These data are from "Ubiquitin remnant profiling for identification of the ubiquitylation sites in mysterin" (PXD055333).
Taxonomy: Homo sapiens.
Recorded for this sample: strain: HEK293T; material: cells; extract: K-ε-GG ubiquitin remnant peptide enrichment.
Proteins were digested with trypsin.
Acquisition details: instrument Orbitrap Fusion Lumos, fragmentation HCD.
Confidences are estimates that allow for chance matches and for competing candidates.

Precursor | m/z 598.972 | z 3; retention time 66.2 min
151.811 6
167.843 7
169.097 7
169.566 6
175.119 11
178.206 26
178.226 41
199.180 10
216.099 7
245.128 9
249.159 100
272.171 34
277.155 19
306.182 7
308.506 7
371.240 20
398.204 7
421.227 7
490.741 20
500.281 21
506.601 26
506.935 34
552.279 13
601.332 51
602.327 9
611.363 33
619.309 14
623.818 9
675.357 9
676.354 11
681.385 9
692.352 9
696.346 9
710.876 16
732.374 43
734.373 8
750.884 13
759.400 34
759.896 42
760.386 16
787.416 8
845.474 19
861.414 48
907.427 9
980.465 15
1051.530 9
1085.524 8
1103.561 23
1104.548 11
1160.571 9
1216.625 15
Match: YLNSTLK[+114.0429]EMTEVPR
Assignment confidence: 0.99
Other contenders: none close
Modifications: a diglycine remnant of ubiquitin on K7
Share of listed intensity explained: 49%
Cleavages seen: 10 of 13
Source protein: Activating signal cointegrator 1 complex subunit 3 (ASCC3, Q8N3C0)
Taxon: Homo sapiens
Measured neutral mass: 1793.894 Da
Order not fixed by the main ion series: Y1-L2, N3-T5
Peak annotations:
175.12 → y1
272.17 → y2
371.24 → y3
500.28 → y4
601.33 → y5
732.37 → y6
861.41 → y7
1103.56 → y8
552.28 → y8 2+
1216.63 → y9
759.90 → y12 2+
277.16 → b2
692.35 → b6
1085.52 → y8-H2O
750.88 → y12-H2O 2+
249.16 → a2